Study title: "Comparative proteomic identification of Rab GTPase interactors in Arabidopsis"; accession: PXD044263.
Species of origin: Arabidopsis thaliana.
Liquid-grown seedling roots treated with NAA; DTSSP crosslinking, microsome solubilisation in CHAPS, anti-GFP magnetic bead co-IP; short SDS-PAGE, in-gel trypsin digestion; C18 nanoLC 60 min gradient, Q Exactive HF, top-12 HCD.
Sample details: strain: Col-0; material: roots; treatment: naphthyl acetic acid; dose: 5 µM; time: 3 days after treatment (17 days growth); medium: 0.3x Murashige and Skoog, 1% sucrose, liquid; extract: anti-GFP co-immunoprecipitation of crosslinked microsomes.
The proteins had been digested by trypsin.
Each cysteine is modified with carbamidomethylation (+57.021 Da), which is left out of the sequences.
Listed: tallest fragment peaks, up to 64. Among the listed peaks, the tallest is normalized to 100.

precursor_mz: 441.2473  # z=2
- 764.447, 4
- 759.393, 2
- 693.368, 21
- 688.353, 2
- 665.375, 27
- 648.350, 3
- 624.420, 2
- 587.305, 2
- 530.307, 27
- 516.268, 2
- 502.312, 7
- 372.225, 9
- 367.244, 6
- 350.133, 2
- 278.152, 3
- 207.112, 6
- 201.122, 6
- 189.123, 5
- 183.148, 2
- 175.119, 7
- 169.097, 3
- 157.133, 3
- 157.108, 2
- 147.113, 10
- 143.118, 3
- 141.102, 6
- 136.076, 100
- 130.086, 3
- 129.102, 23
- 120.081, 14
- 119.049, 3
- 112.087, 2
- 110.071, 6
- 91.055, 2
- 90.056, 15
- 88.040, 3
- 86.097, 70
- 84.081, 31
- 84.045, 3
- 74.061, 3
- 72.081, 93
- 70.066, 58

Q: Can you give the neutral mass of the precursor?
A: 880.480 Da; that is (m/z − 1.00728) times 2.

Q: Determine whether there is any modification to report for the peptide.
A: No modification to report.

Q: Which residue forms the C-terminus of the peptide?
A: Alanine, A.

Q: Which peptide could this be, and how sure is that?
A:
1. RPIYYVA, fairly high

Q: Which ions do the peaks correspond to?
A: immonium Y at 136.08, immonium V at 72.08, immonium L/I at 86.10, immonium P at 70.07, a5 at 665.38, b4 at 530.31, b5 at 693.37, y1 at 90.06, a4 at 502.31, b3 at 367.24, y2 at 189.12, immonium R-NH3 at 112.09
Likely interfering peptide: YADIPATAGHFR, 3+, precursor 440.22. Ions: y1 at 175.12, b3 at 350.13, y4 at 516.27, y5 at 587.31, y6 at 688.35, y7 at 759.39